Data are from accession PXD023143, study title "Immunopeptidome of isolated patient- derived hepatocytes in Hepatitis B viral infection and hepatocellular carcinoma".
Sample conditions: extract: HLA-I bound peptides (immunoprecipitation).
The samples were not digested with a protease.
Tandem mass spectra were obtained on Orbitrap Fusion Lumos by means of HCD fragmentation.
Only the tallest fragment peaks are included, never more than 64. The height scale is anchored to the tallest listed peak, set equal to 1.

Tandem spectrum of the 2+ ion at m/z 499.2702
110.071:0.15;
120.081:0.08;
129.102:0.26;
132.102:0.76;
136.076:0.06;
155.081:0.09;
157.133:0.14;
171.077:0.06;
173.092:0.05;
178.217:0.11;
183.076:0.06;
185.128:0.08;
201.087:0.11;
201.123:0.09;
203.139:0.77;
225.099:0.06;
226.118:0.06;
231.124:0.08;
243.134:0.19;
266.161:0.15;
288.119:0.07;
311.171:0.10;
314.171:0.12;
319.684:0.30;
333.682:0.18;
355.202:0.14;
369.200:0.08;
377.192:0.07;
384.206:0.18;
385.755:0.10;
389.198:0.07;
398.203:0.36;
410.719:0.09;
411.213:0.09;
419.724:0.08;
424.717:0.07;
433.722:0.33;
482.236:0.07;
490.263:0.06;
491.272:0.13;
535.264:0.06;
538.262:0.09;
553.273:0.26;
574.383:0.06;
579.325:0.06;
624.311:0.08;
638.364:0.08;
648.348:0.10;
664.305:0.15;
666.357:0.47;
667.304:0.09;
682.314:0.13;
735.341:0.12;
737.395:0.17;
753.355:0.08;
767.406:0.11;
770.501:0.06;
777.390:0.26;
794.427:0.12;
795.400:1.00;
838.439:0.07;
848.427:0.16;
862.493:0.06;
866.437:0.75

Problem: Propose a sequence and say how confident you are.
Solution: KHSEALEAL - high

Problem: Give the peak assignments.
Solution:
795.400	b7
203.139	y2
132.102	y1
866.437	b8
666.357	b6
398.203	b7 2+
433.722	b8 2+
553.273	b5
777.390	b7-H2O
243.134	int. LE
333.682	b6 2+
848.427	b8-H2O
110.071	immonium H
266.161	b2
314.171	y3-H2O
767.406	a7
201.087	int. EA
648.348	b6-H2O
185.128	y2-H2O
638.364	a6
424.717	b8-H2O 2+
288.119	int. SEA
838.439	a8
482.236	b4
389.198	b7-H2O 2+
183.076	int. EA-H2O
225.099	int. HS
535.264	b5-H2O
490.263	precursor-H2O 2+
173.092	int. EA-CO

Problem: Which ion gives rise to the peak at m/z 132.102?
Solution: At m/z 132.102 the ion is y1, which denotes the last residue (L), charge 1+.

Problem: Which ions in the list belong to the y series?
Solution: y1 and y2.